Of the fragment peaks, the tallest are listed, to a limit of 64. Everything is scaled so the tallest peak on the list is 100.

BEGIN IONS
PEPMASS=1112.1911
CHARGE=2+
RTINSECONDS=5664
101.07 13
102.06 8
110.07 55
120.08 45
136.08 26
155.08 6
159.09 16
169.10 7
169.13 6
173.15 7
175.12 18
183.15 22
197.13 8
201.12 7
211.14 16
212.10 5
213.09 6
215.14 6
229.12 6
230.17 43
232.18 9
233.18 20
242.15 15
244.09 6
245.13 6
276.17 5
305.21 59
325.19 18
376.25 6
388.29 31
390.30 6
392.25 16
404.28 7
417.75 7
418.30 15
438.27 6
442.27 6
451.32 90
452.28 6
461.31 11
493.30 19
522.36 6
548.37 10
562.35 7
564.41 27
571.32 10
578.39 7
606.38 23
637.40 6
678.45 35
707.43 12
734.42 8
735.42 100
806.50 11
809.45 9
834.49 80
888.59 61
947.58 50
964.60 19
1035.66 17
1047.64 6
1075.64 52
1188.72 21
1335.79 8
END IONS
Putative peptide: [TMTpro]-STLEVLQLFPINIK[TMTpro]
Reliability: 99%
Molecular formula: C92[13C]14H177N19[15N]4O27 | Monoisotopic mass: 2222.3535 Da | Matched intensity: 68% | Bond coverage: 12 of 13 | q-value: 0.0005 | Organism: Mus musculus
Peak labels:
* 101.07 = immonium Q
* 102.06 = immonium E
* 120.08 = immonium F
* 183.15 = int PI-CO
* 197.13 = int TL-H2O
* 201.12 = int EV-CO
* 211.14 = int PI
* 215.14 = int TL
* 229.12 = int EV
* 242.15 = int LQ
* 245.13 = int FP
* 305.21 = intact tag
* 325.19 = int PIN
* 392.25 = b1
* 438.27 = int PINI
* 451.32 = y1
* 493.30 = b2
* 564.41 = y2
* 578.39 = a3
* 606.38 = b3
* 678.45 = y3
* 707.43 = a4
* 735.42 = b4
* 806.50 = a5
* 834.49 = b5
* 888.59 = y5
* 947.58 = b6
* 1035.66 = y6
* 1047.64 = a7
* 1075.64 = b7
* 1188.72 = b8
* 1335.79 = b9

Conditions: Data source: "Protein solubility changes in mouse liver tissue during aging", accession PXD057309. Taxonomy: Mus musculus. Recorded for this sample: run type: fraction series; material: liver; fraction: 22. For digestion, trypsin was used. Fragmentation was carried out by HCD, with Orbitrap Exploris 480 as the instrument.